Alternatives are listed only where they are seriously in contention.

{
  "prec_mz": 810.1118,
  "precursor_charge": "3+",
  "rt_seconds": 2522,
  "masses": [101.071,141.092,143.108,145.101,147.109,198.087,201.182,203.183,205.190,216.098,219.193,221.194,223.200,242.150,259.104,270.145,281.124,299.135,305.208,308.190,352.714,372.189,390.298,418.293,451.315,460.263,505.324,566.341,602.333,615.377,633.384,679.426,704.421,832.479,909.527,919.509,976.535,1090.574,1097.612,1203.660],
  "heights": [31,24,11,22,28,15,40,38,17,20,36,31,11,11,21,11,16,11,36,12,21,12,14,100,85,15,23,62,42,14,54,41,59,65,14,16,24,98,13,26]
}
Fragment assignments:
451.315	y1
566.341	y2
679.426	y3
909.527	y5
1097.612	y7
418.293	b1
505.324	b2
633.384	b3
704.421	b4
832.479	b5
919.509	b6
976.535	b7
1090.574	b8
1203.660	b9
615.377	b3-H2O
390.298	a1
198.087	internal SQ-H2O
216.098	internal SQ
242.150	internal IQ
259.104	internal SGN
101.071	imm(Q)
305.208	cleaved tag
ID: [iTRAQ8plex]-ISQAQSGNIQSTVMLDK[iTRAQ8plex]
Conf.: 99%
PTMs: an iTRAQ 8-plex tag on the N-terminus and an iTRAQ 8-plex tag on K17 | Chemical formula: C89[13C]14H178N28[15N]2O34S | Matched intensity: 68% | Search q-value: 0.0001

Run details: Organism of origin: Capra hircus. The sample: strain: Anhui white goat; material: ovary; itraq mix: prepubertal and pubertal ovaries. Cleavage enzyme: trypsin. These spectra were measured on Q Exactive HF.